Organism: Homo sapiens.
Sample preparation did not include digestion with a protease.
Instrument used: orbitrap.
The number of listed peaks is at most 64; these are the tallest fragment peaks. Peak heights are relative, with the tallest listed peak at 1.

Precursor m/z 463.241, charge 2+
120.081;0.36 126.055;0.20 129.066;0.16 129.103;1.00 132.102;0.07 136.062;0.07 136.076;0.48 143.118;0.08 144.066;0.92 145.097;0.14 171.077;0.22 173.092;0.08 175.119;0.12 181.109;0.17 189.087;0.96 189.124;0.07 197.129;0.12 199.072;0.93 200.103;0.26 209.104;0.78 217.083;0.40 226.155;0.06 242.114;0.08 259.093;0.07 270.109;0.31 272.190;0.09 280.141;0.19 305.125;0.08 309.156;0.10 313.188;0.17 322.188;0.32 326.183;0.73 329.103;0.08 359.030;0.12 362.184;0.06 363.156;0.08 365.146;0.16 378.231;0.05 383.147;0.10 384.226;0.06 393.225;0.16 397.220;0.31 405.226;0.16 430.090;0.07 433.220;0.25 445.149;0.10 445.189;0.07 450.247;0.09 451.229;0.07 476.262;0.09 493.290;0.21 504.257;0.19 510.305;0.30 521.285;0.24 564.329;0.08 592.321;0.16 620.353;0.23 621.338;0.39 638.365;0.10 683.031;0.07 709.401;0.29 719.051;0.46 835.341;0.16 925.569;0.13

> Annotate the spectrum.
y2 (189.124); y3 (326.183); y4 (397.220); y5 (510.305); y6 (638.365); y7 (709.401); b2 (217.083); y6-NH3 (621.338); b2-H2O (199.072); b3-H2O (270.109); a2 (189.087); AHA internal (280.141); AQL internal (313.188); LAH internal (322.188); AQLA internal (384.226); LAHA internal (393.225); QLAH internal (450.247)

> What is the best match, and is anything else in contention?
DTAQLAHAV
Certainty: 0.99
Alternative assignments: nothing close

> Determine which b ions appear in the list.
b2.

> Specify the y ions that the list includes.
y2, y3, y4, y5, y6 and y7.

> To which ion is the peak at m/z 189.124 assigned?
The ion observed at m/z 189.124 is y2. It represents the last 2 residues (AV), charge 1+.

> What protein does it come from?
Syntaxin-binding protein 2 (STXBP2, Q15833), residues 197 to 205.